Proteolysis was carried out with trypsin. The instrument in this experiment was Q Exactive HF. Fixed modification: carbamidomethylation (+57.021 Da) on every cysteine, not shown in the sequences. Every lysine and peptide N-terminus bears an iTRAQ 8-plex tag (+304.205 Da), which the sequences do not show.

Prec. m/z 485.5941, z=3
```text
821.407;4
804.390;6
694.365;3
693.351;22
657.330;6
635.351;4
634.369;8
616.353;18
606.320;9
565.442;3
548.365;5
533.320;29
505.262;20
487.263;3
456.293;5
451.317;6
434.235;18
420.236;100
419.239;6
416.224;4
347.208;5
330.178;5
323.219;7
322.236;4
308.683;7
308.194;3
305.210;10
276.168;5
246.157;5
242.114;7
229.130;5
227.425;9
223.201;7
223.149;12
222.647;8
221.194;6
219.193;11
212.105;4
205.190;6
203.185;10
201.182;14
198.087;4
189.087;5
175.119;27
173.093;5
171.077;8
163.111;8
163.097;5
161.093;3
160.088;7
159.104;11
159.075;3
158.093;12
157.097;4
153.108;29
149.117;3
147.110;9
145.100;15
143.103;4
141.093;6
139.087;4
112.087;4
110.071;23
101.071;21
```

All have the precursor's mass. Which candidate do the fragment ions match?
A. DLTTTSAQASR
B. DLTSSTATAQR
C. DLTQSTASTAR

It's C: DLTQSTASTAR. Ion types: b and y; matched: 5 for A, 5 for B and 10 for C.

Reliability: 0.99
Peak identities: [(101.07, "Q immonium"), (112.09, "R-NH3 immonium"), (158.09, "y1-NH3"), (159.08, "internal AS"), (161.09, "internal ST-CO"), (171.08, "internal ST-H2O"), (173.09, "internal TA"), (175.12, "y1"), (189.09, "internal ST"), (229.13, "y2-NH3"), (246.16, "y2"), (305.21, "tag ion"), (330.18, "y3-NH3"), (347.21, "y3"), (416.22, "y4-H2O"), (420.24, "b1"), (434.24, "y4"), (487.26, "y5-H2O"), (533.32, "b2"), (606.32, "y6"), (616.35, "b3-H2O"), (634.37, "b3"), (693.35, "y7"), (804.39, "y8-NH3"), (821.41, "y8")]